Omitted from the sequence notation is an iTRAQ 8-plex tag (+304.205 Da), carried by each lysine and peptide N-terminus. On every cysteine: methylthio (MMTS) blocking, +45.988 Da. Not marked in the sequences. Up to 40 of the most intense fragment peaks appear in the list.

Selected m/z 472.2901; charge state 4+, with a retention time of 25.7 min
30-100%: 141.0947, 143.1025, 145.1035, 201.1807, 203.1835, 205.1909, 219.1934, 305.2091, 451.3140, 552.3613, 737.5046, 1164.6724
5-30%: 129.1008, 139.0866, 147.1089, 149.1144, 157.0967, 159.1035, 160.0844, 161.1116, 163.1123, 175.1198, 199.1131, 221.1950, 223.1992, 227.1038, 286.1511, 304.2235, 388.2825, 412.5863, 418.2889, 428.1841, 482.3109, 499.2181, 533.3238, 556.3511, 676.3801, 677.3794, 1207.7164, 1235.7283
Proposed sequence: KPESNAVTK
How sure: 99%
Modifications: only the fixed ones
Chemical formula: C62[13C]21H144N21[15N]3O24
Error: -4.7 ppm
Explained intensity: 29%
Protein: Microtubule-associated protein 4 (MAP4, P27816)
Position in protein: 968-976
Neutral mass: 1885.131 Da
Peak labels: 451.3140 is y1, 552.3613 is y2, 737.5046 is b1, 1164.6724 is b5, 305.2091 is intact tag

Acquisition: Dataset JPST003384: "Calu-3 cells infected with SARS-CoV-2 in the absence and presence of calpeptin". The sample derives from Homo sapiens. Sample conditions: strain: Calu-3; material: cells. Proteolysis was carried out with trypsin. Data were collected on TripleTOF 5600.